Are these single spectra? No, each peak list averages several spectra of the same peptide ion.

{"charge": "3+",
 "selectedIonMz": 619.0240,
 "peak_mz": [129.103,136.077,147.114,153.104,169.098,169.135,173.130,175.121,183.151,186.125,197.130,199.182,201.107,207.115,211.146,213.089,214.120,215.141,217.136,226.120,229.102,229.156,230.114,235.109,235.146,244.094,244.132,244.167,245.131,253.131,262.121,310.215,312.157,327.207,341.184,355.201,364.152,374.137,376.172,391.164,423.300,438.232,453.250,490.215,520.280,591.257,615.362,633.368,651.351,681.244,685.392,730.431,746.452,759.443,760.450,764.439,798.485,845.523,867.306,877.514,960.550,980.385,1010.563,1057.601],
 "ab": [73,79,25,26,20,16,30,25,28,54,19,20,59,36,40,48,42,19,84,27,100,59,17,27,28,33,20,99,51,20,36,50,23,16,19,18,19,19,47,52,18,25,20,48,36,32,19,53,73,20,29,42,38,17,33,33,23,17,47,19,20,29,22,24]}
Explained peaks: {"147.114": "y1 +K", "244.167": "y2 +P", "520.280": "y4 +FE", "633.368": "y5 +I", "746.452": "y6 +L", "845.523": "y7 +V", "960.550": "y8 +D", "1057.601": "y9 +P", "214.120": "b2 +NV", "327.207": "b3 +I", "685.392": "b6 +KTE", "798.485": "b7 +I", "1010.563": "b9 +PD", "129.103": "y1-H2O", "355.201": "y3-H2O", "615.362": "y5-H2O", "877.514": "b8-H2O", "186.125": "a2", "312.157": "internal PDV"}
Ranked matches: {"NVIKTEIPDVLIFEPK": "99%"}
Calculated monoisotopic mass: 1854.0503 Da
Intensity explained: 29%

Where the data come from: Sample origin: Escherichia coli. The peptide ions were fragmented by HCD.